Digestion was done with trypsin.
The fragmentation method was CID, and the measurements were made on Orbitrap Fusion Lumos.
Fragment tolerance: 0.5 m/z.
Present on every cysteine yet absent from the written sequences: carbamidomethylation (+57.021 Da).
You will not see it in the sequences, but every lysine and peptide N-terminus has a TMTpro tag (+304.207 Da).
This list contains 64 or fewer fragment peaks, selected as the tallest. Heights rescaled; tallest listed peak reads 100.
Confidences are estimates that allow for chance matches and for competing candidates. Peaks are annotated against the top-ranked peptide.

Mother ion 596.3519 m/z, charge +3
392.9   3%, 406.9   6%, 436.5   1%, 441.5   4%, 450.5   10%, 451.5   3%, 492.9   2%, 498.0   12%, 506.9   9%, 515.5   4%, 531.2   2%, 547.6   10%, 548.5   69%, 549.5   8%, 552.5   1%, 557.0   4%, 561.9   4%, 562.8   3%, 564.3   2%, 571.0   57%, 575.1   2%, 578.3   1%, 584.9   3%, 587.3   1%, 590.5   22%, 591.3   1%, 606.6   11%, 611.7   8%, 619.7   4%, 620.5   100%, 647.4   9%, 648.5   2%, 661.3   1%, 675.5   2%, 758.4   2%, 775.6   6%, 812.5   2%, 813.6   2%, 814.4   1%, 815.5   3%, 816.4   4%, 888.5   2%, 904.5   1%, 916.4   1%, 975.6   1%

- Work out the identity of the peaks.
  [(548.5, "y2"), (647.4, "y3"), (775.6, "y4"), (557.0, "y7++"), (812.5, "b5"), (406.9, "b5++"), (450.5, "b6++"), (506.9, "b7++"), (571.0, "b8++"), (620.5, "b9++"), (441.5, "b6-H2O++"), (498.0, "b7-H2O++"), (561.9, "b8-H2O++"), (549.5, "y2 isotope"), (648.5, "y3 isotope")]

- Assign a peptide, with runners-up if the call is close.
  1. ANQGHSLQVPK, probability 99%